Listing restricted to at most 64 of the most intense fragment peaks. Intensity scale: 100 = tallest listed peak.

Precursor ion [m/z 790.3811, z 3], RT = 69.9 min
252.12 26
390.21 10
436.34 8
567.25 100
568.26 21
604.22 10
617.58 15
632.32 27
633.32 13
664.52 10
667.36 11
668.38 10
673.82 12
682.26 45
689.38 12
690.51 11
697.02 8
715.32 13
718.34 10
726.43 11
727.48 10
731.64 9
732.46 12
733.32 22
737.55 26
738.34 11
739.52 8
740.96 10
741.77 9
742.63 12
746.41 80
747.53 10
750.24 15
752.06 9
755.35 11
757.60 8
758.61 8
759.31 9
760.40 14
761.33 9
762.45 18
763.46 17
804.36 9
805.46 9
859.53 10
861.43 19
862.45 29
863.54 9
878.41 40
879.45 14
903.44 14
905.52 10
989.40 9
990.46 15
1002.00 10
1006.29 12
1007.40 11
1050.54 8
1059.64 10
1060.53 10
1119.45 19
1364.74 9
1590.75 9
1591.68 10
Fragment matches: 252.12 = y2, 567.25 = y5, 682.26 = y6, 390.21 = y7^2, 878.41 = y8, 742.63 = y20^3, 632.32 = b6, 733.32 = b7, 804.36 = b8, 861.43 = b9, 990.46 = b10, 1119.45 = b11, 746.41 = b14^2, 1590.75 = b15, 1002.00 = b19^2, 1059.64 = b20^2, 715.32 = b7-H2O, 1050.54 = b20-H2O^2, 568.26 = y5+i, 633.32 = b6+i, 879.45 = y8+i, 1591.68 = b15+i
Peptide candidates:
1) SGER(+6.02)PVTAGEEDEQVPDSIDAR(+6.02) (very high, 99%)
Mods: a heavy SILAC label on R4 and a heavy SILAC label on R22 | Molecular formula: C83[13C]12H153N29O41 | Mass error: +1.4 ppm | Intensity explained: 52% | Protein match: Cytosolic iron-sulfur assembly component 2B (CIAO2B, Q9Y3D0) | Location: 23-44 | Protein's organism: Homo sapiens | Precursor neutral mass: 2368.121 Da | Residues whose order the peaks leave open: S1-G2, E3-V6, D12-Q14, S18-I19, A21-R22

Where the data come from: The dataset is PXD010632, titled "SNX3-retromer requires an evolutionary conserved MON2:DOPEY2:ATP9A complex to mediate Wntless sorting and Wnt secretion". The sample material stems from Homo sapiens. Experimental condition: strain: RPE-1; material: cell lysate; extract: GFP nanotrap immunoprecipitation; silac channels: GFP (light), GFP-SNX3 (medium), GFP-SNX12 (heavy). Digested with trypsin. The fragmentation method was CID, and the measurements were made on LTQ Orbitrap Velos. Expect fragment mass errors of up to 0.5 m/z.